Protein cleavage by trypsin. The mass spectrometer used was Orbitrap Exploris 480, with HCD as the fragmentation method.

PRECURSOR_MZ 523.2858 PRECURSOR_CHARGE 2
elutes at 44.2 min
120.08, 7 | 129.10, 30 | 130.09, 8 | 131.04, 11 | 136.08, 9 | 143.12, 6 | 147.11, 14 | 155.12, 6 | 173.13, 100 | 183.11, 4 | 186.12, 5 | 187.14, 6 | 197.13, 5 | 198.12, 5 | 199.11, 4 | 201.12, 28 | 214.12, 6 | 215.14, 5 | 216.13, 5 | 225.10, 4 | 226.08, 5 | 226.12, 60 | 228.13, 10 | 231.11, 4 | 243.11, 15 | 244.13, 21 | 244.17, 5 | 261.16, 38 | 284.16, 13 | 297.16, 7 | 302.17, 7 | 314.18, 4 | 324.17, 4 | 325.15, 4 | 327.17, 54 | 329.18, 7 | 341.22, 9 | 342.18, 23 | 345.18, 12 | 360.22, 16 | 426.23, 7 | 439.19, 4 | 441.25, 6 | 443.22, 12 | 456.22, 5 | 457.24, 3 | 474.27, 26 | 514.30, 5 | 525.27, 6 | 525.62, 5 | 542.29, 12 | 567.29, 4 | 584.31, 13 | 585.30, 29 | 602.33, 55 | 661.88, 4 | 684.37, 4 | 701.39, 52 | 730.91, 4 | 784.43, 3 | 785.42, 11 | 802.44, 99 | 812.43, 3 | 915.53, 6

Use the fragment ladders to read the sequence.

The precursor's neutral mass is 1044.557 Da, given m/z 523.2858 and charge 2+.

y-ion series, C-terminus onward, starting at 19.018 (water plus a proton):
y1 147.11: +128.09 = K
y2 261.16: +114.05 = N
y3 360.22: +99.06 = V
y4 474.27: +114.05 = N
y5 602.33: +128.06 = Q
y6 701.39: +99.06 = V
y7 802.44: +101.05 = T
y8 915.53: +113.09 = L/I
Between the last y ion and the whole peptide (MH+): 130.03 = S with the terminal +43.01

The b series is read from the N-terminus and starts from a proton (1.007):
b1 131.04: +130.03 = S with the terminal +43.01
b2 244.13: +113.09 = L/I
b3 345.18: +101.05 = T
b? 785.42: +440.24 = residues left unassigned
Step from the final b ion to the whole peptide (MH+ - H2O): 242.13 = a gap that fits E + L/I, or K + N (order open)

Match = [Carbamyl]-SITVQNVNK, mass (calc.) = 1044.556 Da. Note that the steps do not separate L from I.

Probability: 90%
Fragment assignments: y(1)-H2O = 129.10, y(1)-NH3 = 130.09, b(1) = 131.04, y(1) = 147.11, internal TV-CO = 173.13, internal TV-H2O = 183.11, internal NV-CO = 186.12, internal IT-CO = 187.14, internal IT-H2O = 197.13, internal TV = 201.12, internal NV = 214.12, internal IT = 215.14, a(2) = 216.13, b(2)-H2O = 226.12, internal VQ = 228.13, internal QN = 243.11, b(2) = 244.13, y(2) = 261.16, b(3)-H2O = 327.17, internal TVQ = 329.18, internal VQN = 342.18, b(3) = 345.18, y(3) = 360.22, b(4)-H2O = 426.23, internal VQNV = 441.25, internal TVQN = 443.22, internal QNVN = 456.22, y(4)-NH3 = 457.24, y(4) = 474.27, y(5)-NH3 = 585.30, y(5) = 602.33, y(6)-NH3 = 684.37, y(6) = 701.39, y(7)-H2O = 784.43, b(7) = 785.42, y(7) = 802.44, y(8) = 915.53